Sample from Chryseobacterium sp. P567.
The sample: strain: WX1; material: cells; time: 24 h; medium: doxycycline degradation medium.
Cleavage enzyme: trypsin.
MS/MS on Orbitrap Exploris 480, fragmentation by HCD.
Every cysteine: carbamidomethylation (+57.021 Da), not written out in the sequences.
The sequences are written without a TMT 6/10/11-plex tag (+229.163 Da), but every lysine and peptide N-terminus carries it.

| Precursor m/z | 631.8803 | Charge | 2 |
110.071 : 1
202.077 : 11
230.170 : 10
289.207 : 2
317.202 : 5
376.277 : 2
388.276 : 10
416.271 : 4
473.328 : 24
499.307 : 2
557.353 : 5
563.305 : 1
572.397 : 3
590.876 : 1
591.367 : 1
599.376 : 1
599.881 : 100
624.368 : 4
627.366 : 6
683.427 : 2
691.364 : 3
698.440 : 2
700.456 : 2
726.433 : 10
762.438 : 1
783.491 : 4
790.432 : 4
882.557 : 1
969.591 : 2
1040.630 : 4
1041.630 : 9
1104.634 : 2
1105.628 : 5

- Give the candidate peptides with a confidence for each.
  SVM(ox)QVPK
Conf.: high, 99%

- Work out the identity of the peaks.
  230.170 tag ion | 289.207 a1 | 317.202 b1 | 376.277 y1 | 388.276 a2 | 416.271 b2 | 473.328 y2 | 499.307 b3-64 | 563.305 b3 | 572.397 y3 | 599.881 parent-64^2 | 627.366 b4-64 | 683.427 y4-17 | 691.364 b4 | 700.456 y4 | 726.433 b5-64 | 762.438 a5 | 783.491 y5-64 | 790.432 b5 | 882.557 y6-64

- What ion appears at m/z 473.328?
  m/z 473.328 corresponds to y2, i.e. the last 2 residues (PK), charge 1+.